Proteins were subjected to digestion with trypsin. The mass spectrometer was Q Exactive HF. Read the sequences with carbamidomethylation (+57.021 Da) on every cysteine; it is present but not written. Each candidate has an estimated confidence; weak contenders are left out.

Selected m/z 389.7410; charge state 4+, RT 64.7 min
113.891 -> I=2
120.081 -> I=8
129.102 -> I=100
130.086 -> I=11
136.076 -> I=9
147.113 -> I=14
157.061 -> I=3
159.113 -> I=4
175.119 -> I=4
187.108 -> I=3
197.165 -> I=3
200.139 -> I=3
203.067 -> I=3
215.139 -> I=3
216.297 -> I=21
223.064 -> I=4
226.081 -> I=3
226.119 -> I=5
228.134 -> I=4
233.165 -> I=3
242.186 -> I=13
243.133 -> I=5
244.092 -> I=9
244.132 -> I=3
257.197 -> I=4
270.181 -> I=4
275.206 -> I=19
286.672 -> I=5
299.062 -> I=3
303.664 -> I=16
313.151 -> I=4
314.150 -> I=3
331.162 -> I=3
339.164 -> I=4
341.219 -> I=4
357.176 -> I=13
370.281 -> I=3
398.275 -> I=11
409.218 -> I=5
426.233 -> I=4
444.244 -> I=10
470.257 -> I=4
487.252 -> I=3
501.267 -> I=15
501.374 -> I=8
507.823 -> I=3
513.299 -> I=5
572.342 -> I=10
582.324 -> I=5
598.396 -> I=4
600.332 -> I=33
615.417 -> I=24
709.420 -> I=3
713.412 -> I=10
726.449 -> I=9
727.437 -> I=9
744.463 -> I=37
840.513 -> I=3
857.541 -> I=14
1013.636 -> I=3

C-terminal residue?
K = lysine.

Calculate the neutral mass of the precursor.
Mass (neutral) 1554.935 Da, computed as (m/z − 1.00728) × 4.

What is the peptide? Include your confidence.
VSDKIGVIENLLKK, 0.99

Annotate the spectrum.
129.102 = y1-H2O; 130.086 = y1-NH3; 147.113 = y1; 159.113 = a2; 187.108 = b2; 257.197 = y2-H2O; 270.181 = IGV internal; 275.206 = y2; 313.151 = SDK-H2O internal; 331.162 = SDK internal; 339.164 = IEN-H2O internal; 341.219 = NLL internal; 357.176 = IEN internal; 370.281 = y3-H2O; 398.275 = KIGV internal; 444.244 = SDKI internal; 470.257 = IENL internal; 501.374 = y4; 572.342 = a6; 582.324 = b6-H2O; 598.396 = y5-NH3; 600.332 = b6; 615.417 = y5; 726.449 = y6-H2O; 727.437 = y6-NH3; 744.463 = y6; 840.513 = y7-NH3; 857.541 = y7; 1013.636 = y9